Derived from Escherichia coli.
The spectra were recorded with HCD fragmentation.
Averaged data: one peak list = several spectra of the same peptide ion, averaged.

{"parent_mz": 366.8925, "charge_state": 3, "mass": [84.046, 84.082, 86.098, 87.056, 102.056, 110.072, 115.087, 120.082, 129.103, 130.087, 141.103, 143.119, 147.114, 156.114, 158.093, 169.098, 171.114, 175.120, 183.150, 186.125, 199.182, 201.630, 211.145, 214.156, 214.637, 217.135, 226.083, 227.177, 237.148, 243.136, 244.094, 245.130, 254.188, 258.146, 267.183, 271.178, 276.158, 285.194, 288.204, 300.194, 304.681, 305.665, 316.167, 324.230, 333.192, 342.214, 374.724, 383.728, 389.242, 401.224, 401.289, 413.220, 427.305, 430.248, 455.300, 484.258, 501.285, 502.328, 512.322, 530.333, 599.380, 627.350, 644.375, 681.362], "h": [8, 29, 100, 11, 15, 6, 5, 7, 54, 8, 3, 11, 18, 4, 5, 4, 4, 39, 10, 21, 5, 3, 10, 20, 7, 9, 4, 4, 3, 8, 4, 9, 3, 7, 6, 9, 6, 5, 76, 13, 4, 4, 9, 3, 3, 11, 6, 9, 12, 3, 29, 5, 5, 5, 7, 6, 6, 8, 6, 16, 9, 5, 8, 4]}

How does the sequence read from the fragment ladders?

With a charge of 3+, the precursor at m/z 366.8925 amounts to 1097.656 Da as a neutral molecule.

The y series goes from the C-terminus, and its starting value is water plus a proton (19.018):
y1 175.120: +156.102 = R
y2 288.204: +113.084 = L/I
y3 401.289: +113.085 = L/I
y4 530.333: +129.044 = E
y5 644.375: +114.042 = N
Spacing between the final y ion and MH+: 454.29 = a gap, left open

b series from the N-terminal end, starting value H+ (1.007):
b2 186.125: +185.118 = a gap that fits G + K (order open)
b3 285.194: +99.069 = V
b4 342.214: +57.020 = G
b5 455.300: +113.086 = L/I

Sequence with mass gaps: (185.118 Da)VGLNELLR. L stands for leucine or isoleucine, which have the same mass.

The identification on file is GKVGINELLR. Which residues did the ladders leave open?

185.118 = GK (calculated 185.116)
Whole peptide: calculated 1097.656 Da, measured 1097.656.

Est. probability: 0.99
Fragment matches: 84.05 is Imm-E-18; 84.08 is Imm-K-17; 86.10 is Imm-L/I; 87.06 is Imm-N; 102.06 is Imm-E; 143.12 is internal-GI-28; 158.09 is y(1)-17; 169.10 is b(2)-17; 171.11 is internal-GI; 175.12 is y(1); 186.13 is b(2); 199.18 is internal-LL-28; 226.08 is internal-NE-18; 227.18 is internal-LL; 243.14 is internal-EL; 244.09 is internal-NE; 267.18 is b(3)-18; 271.18 is y(2)-17; 285.19 is b(3); 288.20 is y(2); 342.21 is b(4); 401.29 is y(3); 427.31 is a(5); 455.30 is b(5); 512.32 is y(4)-18; 530.33 is y(4); 627.35 is y(5)-17; 644.38 is y(5); 681.36 is b(7)-17